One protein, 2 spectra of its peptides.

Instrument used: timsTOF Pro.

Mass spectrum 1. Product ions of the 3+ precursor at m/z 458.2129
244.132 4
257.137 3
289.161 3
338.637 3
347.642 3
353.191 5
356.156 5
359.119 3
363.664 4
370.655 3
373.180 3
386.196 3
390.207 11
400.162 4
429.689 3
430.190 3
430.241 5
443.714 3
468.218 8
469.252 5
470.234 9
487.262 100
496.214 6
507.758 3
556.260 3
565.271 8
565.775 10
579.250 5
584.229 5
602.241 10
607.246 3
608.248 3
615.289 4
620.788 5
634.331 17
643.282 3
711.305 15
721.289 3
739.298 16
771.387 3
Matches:
1) DQDKDHFPTNR | 99%
Ions assigned:
487.262  y4
634.331  y5
739.298  b6
711.305  a6
390.207  y3
565.775  y9 2+ isotope
602.241  b5
470.234  y4-NH3
565.271  y9 2+
496.214  DKDH internal
584.229  b5-H2O
469.252  y4-H2O
620.788  y10-NH3 2+
400.162  DHF internal
244.132  y4 2+
386.196  y6 2+
359.119  b3
556.260  y9-H2O 2+
289.161  y2
721.289  b6-H2O
373.180  y3-NH3
771.387  y6
507.758  y8 2+
443.714  y7 2+

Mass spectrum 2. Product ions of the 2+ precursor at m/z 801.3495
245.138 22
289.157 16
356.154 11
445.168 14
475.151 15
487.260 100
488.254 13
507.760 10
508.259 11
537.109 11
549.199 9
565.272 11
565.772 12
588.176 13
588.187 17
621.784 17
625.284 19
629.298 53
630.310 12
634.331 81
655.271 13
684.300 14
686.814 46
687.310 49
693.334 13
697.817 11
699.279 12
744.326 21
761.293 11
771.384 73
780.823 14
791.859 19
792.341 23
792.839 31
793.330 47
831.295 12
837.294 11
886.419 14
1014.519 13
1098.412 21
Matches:
1) NDDQDKDHFPTNR | 99%
Ions assigned:
487.260  y4
634.331  y5
771.384  y6
629.298  y10 2+
687.310  y11 2+ isotope
686.814  y11 2+
792.839  p-NH3 2+
792.341  p-H2O 2+
744.326  y12 2+
1098.412  b9-NH3
588.187  b5
289.157  y2
886.419  y7
1014.519  y8
565.772  y9 2+ isotope
831.295  b7
508.259  y8 2+ isotope
565.272  y9 2+
507.760  y8 2+

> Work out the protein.
Late embryogenesis abundant protein 2 (O49817, Cicer arietinum).

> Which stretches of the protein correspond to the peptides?
NDDQDKDHFPTNR (142-154), DQDKDHFPTNR (144-154).

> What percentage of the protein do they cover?
Coverage = 13/155 residues = 8%.